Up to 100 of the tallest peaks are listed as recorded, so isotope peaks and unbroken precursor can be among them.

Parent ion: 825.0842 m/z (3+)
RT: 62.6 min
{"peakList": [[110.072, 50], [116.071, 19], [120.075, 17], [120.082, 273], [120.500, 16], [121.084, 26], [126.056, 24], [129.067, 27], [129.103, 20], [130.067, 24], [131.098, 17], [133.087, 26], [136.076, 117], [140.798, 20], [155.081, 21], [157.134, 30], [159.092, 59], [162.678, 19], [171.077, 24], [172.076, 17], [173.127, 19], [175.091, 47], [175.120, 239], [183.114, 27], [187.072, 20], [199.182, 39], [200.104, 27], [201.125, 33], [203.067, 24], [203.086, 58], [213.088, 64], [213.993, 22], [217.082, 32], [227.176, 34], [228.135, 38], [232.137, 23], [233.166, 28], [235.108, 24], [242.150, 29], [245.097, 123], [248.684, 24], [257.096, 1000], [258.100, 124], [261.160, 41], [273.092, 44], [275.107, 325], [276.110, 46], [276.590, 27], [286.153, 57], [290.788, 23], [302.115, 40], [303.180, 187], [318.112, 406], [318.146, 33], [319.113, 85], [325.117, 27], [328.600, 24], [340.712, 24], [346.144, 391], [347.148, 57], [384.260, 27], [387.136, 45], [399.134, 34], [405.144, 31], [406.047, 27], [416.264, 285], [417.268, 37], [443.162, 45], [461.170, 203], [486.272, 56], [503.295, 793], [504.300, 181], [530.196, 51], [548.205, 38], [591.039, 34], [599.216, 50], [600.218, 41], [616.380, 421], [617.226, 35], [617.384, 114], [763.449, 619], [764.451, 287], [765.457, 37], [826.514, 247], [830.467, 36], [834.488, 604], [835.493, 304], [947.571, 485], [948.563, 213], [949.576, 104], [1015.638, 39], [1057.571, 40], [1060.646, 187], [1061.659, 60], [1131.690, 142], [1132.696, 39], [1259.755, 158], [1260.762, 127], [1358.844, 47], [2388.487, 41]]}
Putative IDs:
  [Acetyl]-TMADSSYTSEVQAILAFLSLQR 0.99
Formula: C108H173N27O37S
Monoisotopic mass: 2472.2206 Da
Error: +4.1 ppm
Matched intensity: 83%
Bond coverage: 15 of 21
From protein: Fermitin family homolog 3 (FERMT3, Q86UX7)
Position in protein: 460-481
Measured neutral mass: 2472.231 Da
Ions assigned: 116.071: a1, 120.082: immonium F, 121.084: immonium F M+1, 136.076: immonium Y, 173.127: int(LS-CO), 175.091: int(MA-CO), 175.120: y1, 183.114: int(LS-H2O), 187.072: int(AD), 199.182: int(IL-CO), 200.104: int(QA), 201.125: int(LS), 203.067: int(DS), 203.086: int(MA), 217.082: int(SE), 227.176: int(IL), 228.135: int(VQ), 233.166: int(FL-CO), 242.150: int(LQ), 257.096: b2-H2O, 258.100: b2-H2O M+1, 261.160: int(FL), 275.107: b2, 276.110: b2 M+1, 286.153: y2-NH3, 303.180: y2, 318.112: int(MAD), 318.146: a3, 319.113: int(MAD) M+1, 346.144: b3, 347.148: b3 M+1, 405.144: int(MADS), 416.264: y3, 417.268: y3 M+1, 443.162: b4-H2O, 461.170: b4, 486.272: y4-NH3, 503.295: y4, 504.300: y4 M+1, 530.196: b5-H2O, 548.205: b5, 616.380: y5, 617.226: b6-H2O, 617.384: y5 M+1, 763.449: y6, 764.451: y6 M+1, 765.457: y6 M+2, 834.488: y7, 835.493: y7 M+1, 947.571: y8, 1060.646: y9, 1061.659: y9 M+1, 1131.690: y10, 1132.696: y10 M+1, 1259.755: y11, 1260.762: y11 M+1

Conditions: Species: Homo sapiens. Digest: trypsin. Fragmentation mode: HCD.